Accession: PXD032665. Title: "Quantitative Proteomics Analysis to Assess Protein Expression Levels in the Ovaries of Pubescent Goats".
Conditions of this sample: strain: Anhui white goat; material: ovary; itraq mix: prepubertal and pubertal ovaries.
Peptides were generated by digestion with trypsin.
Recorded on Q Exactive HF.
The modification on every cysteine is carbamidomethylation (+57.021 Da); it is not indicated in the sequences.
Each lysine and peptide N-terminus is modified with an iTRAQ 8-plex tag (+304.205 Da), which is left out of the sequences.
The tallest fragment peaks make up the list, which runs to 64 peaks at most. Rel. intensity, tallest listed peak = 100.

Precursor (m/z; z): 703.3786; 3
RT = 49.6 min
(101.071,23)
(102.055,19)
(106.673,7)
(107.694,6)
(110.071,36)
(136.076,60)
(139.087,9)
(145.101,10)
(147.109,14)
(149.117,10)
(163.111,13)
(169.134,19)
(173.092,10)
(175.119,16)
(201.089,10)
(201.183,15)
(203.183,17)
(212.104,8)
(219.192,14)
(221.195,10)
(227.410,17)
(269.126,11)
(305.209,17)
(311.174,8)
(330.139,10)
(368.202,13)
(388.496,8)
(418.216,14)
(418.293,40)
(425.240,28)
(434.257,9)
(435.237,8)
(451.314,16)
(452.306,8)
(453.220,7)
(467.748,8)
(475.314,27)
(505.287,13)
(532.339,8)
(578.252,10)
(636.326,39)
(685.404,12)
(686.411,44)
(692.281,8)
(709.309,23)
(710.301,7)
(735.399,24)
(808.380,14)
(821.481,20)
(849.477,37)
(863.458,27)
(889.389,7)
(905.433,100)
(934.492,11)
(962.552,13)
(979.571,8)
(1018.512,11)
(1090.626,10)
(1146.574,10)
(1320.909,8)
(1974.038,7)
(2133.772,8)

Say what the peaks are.
175.119 y1 | 435.237 y3 | 709.309 y5 | 808.380 y6 | 905.433 y7 | 453.220 y7(2+) | 1018.512 y8 | 1146.574 y9 | 418.293 b1 | 475.314 b2 | 686.411 b4 | 849.477 b5 | 962.552 b6 | 1090.626 b7 | 418.216 y3-NH3 | 692.281 y5-NH3 | 821.481 a5 | 212.104 internal PN | 269.126 internal GPN | 311.174 internal PVN | 101.071 immonium Q | 136.076 immonium Y

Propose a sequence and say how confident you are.
LGPNYLQIPVNCPYR
Probability correct: 99%

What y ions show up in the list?
y1, y3, y5, y6, y7, y8 and y9.

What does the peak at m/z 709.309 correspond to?
m/z 709.309 = y5; the last 5 residues (NCPYR), charge 1+.

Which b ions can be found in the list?
b1, b2, b4, b5, b6 and b7.